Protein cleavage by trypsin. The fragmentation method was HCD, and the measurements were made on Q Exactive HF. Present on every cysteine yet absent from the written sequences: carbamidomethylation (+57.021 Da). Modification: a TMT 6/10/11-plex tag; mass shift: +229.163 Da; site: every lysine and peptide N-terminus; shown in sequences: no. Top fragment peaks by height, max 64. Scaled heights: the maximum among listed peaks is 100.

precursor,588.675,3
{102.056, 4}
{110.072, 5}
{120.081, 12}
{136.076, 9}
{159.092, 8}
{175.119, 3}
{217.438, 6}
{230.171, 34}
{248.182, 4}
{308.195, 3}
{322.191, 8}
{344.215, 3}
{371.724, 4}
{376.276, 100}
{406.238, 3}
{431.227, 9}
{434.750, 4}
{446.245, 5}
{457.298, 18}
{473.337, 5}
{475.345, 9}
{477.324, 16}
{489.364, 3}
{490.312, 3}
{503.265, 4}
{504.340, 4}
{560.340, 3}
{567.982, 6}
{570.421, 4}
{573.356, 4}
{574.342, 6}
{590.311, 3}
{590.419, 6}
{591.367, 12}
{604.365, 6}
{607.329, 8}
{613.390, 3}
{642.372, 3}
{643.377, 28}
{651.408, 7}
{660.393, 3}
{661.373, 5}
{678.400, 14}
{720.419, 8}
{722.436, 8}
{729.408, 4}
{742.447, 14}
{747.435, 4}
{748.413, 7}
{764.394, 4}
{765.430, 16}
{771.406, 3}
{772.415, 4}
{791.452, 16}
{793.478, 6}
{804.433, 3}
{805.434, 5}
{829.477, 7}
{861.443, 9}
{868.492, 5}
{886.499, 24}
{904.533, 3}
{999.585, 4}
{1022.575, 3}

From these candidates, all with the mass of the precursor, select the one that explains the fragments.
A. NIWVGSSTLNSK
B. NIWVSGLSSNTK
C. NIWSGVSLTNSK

Result: B, NIWVSGLSSNTK.

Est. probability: 0.99
Fragment matches:
376.28  y1+
477.32  y2+
591.37  y3+
678.40  y4+
765.43  y5+
1022.58  y8+
344.22  b1+
457.30  b2+
643.38  b3+
742.45  b4+
829.48  b5+
886.50  b6+
999.59  b7+
573.36  y3-H2O+
574.34  y3-NH3+
660.39  y4-H2O+
661.37  y4-NH3+
868.49  b6-H2O+
159.09  Imm-W
230.17  cleaved tag